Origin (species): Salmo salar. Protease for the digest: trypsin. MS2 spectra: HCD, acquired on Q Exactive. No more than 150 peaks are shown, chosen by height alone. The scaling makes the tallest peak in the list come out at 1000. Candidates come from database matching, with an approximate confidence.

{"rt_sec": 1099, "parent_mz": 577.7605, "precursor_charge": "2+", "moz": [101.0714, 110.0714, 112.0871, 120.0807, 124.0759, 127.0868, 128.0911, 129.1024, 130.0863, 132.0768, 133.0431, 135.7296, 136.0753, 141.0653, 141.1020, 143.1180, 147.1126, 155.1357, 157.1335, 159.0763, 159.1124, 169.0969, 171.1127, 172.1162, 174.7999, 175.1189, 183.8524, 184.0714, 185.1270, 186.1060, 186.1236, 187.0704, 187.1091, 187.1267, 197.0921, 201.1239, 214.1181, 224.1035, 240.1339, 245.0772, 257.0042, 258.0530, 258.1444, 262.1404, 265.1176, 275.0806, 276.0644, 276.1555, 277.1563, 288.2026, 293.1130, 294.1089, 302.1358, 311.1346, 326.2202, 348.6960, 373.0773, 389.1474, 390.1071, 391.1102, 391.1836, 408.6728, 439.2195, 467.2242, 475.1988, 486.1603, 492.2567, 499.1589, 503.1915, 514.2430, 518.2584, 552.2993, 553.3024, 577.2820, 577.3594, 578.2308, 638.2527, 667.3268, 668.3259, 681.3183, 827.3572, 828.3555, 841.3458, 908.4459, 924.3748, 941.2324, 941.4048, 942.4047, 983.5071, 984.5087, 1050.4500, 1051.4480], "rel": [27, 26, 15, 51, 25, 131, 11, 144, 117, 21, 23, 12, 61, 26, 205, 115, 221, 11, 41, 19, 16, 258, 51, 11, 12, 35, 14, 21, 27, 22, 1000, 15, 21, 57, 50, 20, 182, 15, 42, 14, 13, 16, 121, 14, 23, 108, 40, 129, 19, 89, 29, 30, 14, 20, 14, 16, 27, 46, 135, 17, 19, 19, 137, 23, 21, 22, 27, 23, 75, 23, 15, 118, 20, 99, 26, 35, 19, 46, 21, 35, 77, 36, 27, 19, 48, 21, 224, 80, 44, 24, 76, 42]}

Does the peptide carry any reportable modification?
Yes, this peptide carries carbamidomethylation on C4.

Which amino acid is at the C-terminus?
Lysine (K)

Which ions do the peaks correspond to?
147.1126 y1, 276.1555 y2, 439.2195 y3, 552.2993 y4, 667.3268 y5, 827.3572 y6, 941.4048 y7, 214.1181 b2, 129.1024 y1-H2O, 130.0863 y1-NH3, 258.1444 y2-H2O, 924.3748 y7-NH3, 197.0921 b2-NH3, 311.1346 b3-NH3, 186.1236 a2, 265.1176 internal YE-CO, 275.0806 internal NC[Carbamidomethyl], 276.0644 internal C[Carbamidomethyl]D, 277.1563 internal LY, 293.1130 internal YE, 389.1474 internal C[Carbamidomethyl]DL, 390.1071 internal NC[Carbamidomethyl]D, 503.1915 internal NC[Carbamidomethyl]DL, 133.0431 immonium C(cam), 136.0753 immonium Y, 187.1267 a2 iso1, 391.1102 internal NC[Carbamidomethyl]D iso1, 553.3024 y4 iso1, 668.3259 y5 iso1, 828.3555 y6 iso1, 942.4047 y7 iso1

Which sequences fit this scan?
  NVNC[Carbamidomethyl]DLYEK, probability 99%